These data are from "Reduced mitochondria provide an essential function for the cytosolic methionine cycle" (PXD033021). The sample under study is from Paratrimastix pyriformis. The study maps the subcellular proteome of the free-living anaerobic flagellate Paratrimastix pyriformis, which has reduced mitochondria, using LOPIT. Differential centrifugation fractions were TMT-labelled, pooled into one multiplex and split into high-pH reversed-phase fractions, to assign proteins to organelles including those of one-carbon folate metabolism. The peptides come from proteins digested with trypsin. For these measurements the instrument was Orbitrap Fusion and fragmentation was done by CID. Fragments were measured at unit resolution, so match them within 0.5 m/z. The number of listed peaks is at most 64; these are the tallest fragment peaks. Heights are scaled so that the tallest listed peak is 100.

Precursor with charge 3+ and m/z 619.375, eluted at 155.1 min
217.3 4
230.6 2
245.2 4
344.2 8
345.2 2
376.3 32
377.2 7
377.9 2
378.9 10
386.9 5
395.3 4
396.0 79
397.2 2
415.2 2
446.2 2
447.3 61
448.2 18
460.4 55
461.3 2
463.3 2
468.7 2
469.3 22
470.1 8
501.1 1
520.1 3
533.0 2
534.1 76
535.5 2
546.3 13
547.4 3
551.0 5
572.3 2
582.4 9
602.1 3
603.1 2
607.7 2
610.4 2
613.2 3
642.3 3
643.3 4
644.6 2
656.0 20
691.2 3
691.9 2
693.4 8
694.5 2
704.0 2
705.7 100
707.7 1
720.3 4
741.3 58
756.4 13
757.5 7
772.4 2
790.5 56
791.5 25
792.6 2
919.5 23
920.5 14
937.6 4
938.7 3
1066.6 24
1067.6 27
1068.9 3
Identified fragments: 376.3 is y1 | 377.2 is y1 isotope | 378.9 is b6 2+ | 396.0 is y5 2+ | 447.3 is y2 | 448.2 is y2 isotope | 460.4 is b7 2+ | 469.3 is y6 2+ | 534.1 is b8 2+ | 546.3 is y3 | 547.4 is y3 isotope | 551.0 is y7 2+ | 572.3 is b4 | 582.4 is b9 2+ | 643.3 is b5 | 656.0 is b10 2+ | 693.4 is y4 | 694.5 is y4 isotope | 705.7 is b11 2+ | 741.3 is b12 2+ | 756.4 is b6 | 757.5 is b6 isotope | 790.5 is y5 | 791.5 is y5 isotope | 919.5 is b7 | 920.5 is b7 isotope | 937.6 is y6 | 938.7 is y6 isotope | 1066.6 is b8
Call: (+229.16)-ASLAALYFPFVAK(+229.16) (secure, 99%)
Calculated monoisotopic mass: 1855.1013 Da
Protein's organism: Paratrimastix pyriformis
Order not shown by the fragments: A1-A4